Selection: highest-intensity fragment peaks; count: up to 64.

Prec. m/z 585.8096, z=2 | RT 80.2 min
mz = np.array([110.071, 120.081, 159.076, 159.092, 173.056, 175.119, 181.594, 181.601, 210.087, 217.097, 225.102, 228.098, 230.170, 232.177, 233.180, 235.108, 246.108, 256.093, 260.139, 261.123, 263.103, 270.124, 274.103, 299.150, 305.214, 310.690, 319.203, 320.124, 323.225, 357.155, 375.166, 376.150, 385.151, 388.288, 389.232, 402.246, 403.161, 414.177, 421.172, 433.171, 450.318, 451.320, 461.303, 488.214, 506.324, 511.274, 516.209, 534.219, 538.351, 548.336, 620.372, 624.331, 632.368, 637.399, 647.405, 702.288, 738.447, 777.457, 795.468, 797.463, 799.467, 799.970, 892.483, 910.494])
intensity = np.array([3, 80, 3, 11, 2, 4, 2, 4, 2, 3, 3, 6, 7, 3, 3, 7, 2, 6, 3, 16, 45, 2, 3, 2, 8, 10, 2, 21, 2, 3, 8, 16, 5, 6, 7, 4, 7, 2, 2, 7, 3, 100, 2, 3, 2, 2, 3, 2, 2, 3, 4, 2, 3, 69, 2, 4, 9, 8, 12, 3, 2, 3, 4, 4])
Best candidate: (ac)-AFDGTWK(tmtpro) [near certain]
Mods: acetylation on the N-terminus and a TMTpro tag on K7; Molecular formula: C49[13C]7H80N10[15N]2O15; Matched intensity: 78%; Bond coverage: 5 of 6; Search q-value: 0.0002; From protein: Fatty acid-binding protein, intestinal (Fabp2, P55050); Species: Mus musculus; Observed mass: 1169.605 Da
Fragment matches:
- 451.32: y1
- 637.40: y2
- 738.45: y3
- 795.47: y4
- 910.49: y5
- 261.12: b2
- 376.15: b3
- 433.17: b4
- 534.22: b5
- 620.37: y2-NH3
- 777.46: y4-H2O
- 389.23: y4-H2O^2+
- 892.48: y5-H2O
- 516.21: b5-H2O
- 702.29: b6-H2O
- 159.08: int GT
- 173.06: int DG
- 235.11: int FD-CO
- 256.09: int DGT-H2O
- 263.10: int FD
- 274.10: int DGT
- 320.12: int FDG
- 421.17: int FDGT
- 120.08: immonium F
- 159.09: immonium W
- 305.21: cleaved tag

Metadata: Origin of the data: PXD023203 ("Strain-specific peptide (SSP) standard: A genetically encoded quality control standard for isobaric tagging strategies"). Sample source (organism): Mus musculus. The digestion used trypsin. Which instrument and fragmentation? Orbitrap Eclipse and HCD.